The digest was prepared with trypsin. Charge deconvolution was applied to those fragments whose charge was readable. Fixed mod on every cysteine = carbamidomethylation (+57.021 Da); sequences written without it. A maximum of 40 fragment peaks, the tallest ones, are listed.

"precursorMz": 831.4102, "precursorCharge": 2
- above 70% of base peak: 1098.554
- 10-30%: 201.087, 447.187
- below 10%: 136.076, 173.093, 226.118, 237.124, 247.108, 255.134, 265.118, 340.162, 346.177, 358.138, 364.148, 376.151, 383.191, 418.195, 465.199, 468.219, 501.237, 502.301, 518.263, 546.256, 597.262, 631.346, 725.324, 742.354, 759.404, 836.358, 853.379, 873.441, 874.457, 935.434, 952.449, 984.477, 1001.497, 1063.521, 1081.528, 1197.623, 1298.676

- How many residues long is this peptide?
  It contains 14 residues.

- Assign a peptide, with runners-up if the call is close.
  * AEYTVPQNQEQQVK: secure

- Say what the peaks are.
  1098.554 → y9
447.187 → b4-H2O
201.087 → b2
247.108 → internal-YT-H2O
1081.528 → y9-NH3
873.441 → y7
465.199 → b4
136.076 → imm Y
265.118 → internal-YT
1197.623 → y10
364.148 → b3
546.256 → b5-H2O
725.324 → internal-PQNQEQ
502.301 → y4
597.262 → internal-PQNQE
173.093 → a2
1001.497 → y8
631.346 → y5
468.219 → internal-PQNQ
226.118 → internal-PQ
237.124 → internal-YT-CO
984.477 → y8-NH3
1298.676 → y11
759.404 → y6
340.162 → internal-PQN

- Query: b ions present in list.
  b2, b3 and b4.